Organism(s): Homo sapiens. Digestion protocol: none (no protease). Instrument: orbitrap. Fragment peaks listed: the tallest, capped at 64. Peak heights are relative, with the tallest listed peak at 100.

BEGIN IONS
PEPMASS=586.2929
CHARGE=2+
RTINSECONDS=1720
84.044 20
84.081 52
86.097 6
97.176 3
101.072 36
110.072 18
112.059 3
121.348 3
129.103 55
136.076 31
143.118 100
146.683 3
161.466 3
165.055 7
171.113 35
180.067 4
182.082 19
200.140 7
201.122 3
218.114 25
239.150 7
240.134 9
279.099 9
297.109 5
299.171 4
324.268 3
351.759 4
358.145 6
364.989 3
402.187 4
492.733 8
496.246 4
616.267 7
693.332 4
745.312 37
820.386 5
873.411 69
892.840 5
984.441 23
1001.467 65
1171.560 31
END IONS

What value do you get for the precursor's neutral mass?
1170.571 Da, from (m/z − 1.00728) × 2.

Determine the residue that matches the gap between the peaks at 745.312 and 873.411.
The interval measures 128.099 and matches lysine (K), residue mass 128.095.

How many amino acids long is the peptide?
Number of residues: 9.

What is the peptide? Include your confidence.
AVQKERYDY (99%)

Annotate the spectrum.
m/z 182.082: y1
m/z 297.109: y2
m/z 616.267: y4
m/z 745.312: y5
m/z 873.411: y6
m/z 1001.467: y7
m/z 171.113: b2
m/z 299.171: b3
m/z 279.099: y2-H2O
m/z 984.441: y7-NH3
m/z 492.733: y7-NH3^2+
m/z 143.118: a2
m/z 84.044: E-H2O immonium
m/z 84.081: K-NH3 immonium
m/z 101.072: Q immonium
m/z 136.076: Y immonium

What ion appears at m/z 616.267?
The ion y4 gives the peak at m/z 616.267; it corresponds to the last 4 residues (RYDY), charge 1+.

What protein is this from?
Centrosomal protein of 104 kDa (CEP104, O60308), residues 224 to 232.

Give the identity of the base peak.
m/z 143.118 is due to a2, that is, the first 2 residues (AV), charge 1+, minus CO.

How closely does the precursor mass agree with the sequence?
+3.7 ppm, based on a calculated m/z of 586.2907.